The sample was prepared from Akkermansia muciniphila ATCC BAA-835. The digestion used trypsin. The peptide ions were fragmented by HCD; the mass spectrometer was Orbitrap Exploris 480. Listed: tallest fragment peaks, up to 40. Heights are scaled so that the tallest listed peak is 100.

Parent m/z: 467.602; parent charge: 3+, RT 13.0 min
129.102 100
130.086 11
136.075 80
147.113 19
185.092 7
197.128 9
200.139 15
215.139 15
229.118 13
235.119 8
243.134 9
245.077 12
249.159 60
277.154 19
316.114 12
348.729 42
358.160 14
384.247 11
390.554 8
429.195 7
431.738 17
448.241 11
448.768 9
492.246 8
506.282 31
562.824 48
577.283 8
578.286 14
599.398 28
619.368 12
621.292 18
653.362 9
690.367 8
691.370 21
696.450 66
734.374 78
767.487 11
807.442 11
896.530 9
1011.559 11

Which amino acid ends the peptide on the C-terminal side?
K (lysine).

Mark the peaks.
y1 at 147.113 | y5 at 599.398 | y6 at 696.450 | y6 2+ at 348.729 | y7 at 767.487 | y7 2+ at 384.247 | y8 at 896.530 | y8 2+ at 448.768 | y9 at 1011.559 | y9 2+ at 506.282 | y10 2+ at 562.824 | y11 2+ at 619.368 | b2 at 277.154 | y1-H2O at 129.102 | y1-NH3 at 130.086 | a2 at 249.159 | internal AK at 200.139 | internal ID at 229.118 | internal DE at 245.077 | internal DEA at 316.114 | internal IDE at 358.160 | internal IDEA at 429.195 | imm. Y at 136.075

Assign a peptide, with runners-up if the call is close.
YLIDEAPPAKRK (prob. 99%)

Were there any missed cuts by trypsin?
2, located after K10 and R11.

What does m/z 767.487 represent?
m/z 767.487 is due to y7, that is, the last 7 residues (APPAKRK), charge 1+.

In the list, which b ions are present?
b2.